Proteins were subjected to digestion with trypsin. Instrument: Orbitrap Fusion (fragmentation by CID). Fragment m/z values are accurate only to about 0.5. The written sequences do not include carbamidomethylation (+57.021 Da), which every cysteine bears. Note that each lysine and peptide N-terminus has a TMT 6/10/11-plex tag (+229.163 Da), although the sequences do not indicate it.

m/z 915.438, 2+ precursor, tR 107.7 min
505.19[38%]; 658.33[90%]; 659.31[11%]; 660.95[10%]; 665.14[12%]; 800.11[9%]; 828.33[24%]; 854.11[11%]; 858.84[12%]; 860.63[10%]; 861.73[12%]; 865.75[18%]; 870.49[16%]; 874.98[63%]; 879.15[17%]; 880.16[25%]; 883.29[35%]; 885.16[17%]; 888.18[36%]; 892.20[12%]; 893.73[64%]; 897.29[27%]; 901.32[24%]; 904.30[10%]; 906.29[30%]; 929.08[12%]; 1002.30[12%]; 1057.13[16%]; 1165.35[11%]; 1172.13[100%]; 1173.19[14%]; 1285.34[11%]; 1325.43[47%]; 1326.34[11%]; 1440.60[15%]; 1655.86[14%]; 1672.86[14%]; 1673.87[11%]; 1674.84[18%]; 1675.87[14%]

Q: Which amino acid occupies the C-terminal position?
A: Arginine [R].

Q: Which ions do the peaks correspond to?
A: 658.33 y6, 1002.30 y10, 1165.35 y11, 1325.43 y12, 1440.60 y13, 505.19 b2, 665.14 b3, 828.33 b4, 929.08 b5, 1057.13 b7, 1172.13 b8, 1285.34 b9, 1655.86 b13, 800.11 a4, 901.32 y9 or a5, 906.29 precursor-18^2, 659.31 y6 M+1, 1173.19 b8 M+1, 1326.34 y12 M+1

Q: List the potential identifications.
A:
#1 CDCYTGADLSALVR (confidence 0.99)

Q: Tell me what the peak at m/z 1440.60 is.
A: mz=1440.60; ion=y13; description=the last 13 residues (DCYTGADLSALVR), charge 1+

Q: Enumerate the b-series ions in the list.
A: b2, b3, b4, b5, b7, b8, b9 and b13.

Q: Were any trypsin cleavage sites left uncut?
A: None were missed.